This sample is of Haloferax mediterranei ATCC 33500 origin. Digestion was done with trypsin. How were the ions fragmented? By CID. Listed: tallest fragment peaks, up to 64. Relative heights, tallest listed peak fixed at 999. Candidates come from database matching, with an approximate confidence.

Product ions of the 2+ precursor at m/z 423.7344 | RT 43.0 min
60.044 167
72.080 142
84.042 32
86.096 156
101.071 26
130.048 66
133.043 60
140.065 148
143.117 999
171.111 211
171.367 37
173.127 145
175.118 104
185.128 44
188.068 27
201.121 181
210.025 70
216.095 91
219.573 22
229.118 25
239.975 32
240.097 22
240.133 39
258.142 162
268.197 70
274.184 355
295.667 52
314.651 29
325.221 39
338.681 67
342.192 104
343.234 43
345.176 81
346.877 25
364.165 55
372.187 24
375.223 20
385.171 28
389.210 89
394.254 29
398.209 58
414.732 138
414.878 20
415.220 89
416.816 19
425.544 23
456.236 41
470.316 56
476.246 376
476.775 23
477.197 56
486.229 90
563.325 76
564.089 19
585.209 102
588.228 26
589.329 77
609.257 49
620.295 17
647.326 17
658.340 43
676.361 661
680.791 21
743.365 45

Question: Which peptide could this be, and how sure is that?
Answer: GLSLSDVR (probable)

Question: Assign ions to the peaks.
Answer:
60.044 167 S immonium
72.080 142 V immonium
84.042 32 unassigned
86.096 156 L/I immonium
101.071 26 unassigned
130.048 66 unassigned
133.043 60 unassigned
140.065 148 unassigned
143.117 999 a2
171.111 211 b2
171.367 37 unassigned
173.127 145 int LS-CO
175.118 104 y1
185.128 44 unassigned
188.068 27 unassigned
201.121 181 int LS
210.025 70 unassigned
216.095 91 unassigned
219.573 22 unassigned
229.118 25 unassigned
239.975 32 unassigned
240.097 22 unassigned
240.133 39 b3-H2O
258.142 162 b3
268.197 70 unassigned
274.184 355 y2
295.667 52 unassigned
314.651 29 unassigned
325.221 39 unassigned
338.681 67 y6^2+
342.192 104 unassigned
343.234 43 unassigned
345.176 81 unassigned
346.877 25 unassigned
364.165 55 unassigned
372.187 24 y3-NH3
375.223 20 unassigned
385.171 28 unassigned
389.210 89 y3
394.254 29 unassigned
398.209 58 unassigned
414.732 138 p-H2O^2+
414.878 20 unassigned
415.220 89 p-NH3^2+
416.816 19 unassigned
425.544 23 unassigned
456.236 41 unassigned
470.316 56 unassigned
476.246 376 y4
476.775 23 unassigned
477.197 56 unassigned
486.229 90 unassigned
563.325 76 unassigned
564.089 19 unassigned
585.209 102 unassigned
588.228 26 unassigned
589.329 77 y5
609.257 49 unassigned
620.295 17 unassigned
647.326 17 unassigned
658.340 43 y6-H2O
676.361 661 y6
680.791 21 unassigned
743.365 45 unassigned

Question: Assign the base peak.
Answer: The annotation at m/z 143.117 is a2, which stands for the first 2 residues (GL), charge 1+, minus CO.

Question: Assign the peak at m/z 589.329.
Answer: m/z 589.329 is assigned as y5, that is, the last 5 residues (LSDVR), charge 1+.

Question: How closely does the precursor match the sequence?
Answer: Calc. m/z 423.7376, error -7.6 ppm.

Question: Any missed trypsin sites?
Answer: Missed cleavages: none.